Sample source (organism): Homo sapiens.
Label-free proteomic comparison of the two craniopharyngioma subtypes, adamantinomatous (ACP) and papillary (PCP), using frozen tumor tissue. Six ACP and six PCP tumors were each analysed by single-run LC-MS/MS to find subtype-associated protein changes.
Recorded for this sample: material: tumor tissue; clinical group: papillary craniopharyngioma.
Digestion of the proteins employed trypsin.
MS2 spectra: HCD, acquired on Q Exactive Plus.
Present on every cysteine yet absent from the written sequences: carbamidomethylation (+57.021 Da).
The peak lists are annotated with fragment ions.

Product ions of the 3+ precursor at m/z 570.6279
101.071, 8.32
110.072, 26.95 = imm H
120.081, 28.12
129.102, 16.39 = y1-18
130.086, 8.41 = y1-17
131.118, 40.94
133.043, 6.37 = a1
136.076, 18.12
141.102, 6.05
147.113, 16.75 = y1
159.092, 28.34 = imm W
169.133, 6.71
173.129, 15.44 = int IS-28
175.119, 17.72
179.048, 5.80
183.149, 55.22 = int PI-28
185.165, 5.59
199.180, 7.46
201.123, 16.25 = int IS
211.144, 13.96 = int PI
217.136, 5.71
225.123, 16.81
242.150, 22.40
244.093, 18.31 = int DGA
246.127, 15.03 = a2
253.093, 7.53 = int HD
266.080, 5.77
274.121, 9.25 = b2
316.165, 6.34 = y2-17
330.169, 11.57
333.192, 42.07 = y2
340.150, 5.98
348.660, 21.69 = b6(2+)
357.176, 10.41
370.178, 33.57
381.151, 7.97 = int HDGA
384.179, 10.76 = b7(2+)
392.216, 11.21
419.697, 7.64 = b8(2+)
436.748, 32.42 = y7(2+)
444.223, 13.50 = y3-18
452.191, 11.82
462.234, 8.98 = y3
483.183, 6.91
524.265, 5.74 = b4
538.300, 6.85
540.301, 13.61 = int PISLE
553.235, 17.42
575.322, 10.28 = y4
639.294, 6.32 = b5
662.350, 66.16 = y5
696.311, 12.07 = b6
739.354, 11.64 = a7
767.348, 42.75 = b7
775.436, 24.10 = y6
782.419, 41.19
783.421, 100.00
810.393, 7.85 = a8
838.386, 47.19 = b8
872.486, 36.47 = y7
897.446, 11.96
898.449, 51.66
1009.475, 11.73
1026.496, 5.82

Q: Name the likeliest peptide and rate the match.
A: CLIHDGAAPISLEWK (secure, 99%)
Further peaks fit a co-eluting peptide: LQDPFSLYR (2+, m/z 569.80): y1 (175.119) | b2 (242.150) | b3 (357.176) | y4 (538.300) | y6 (782.419) | y7 (897.446)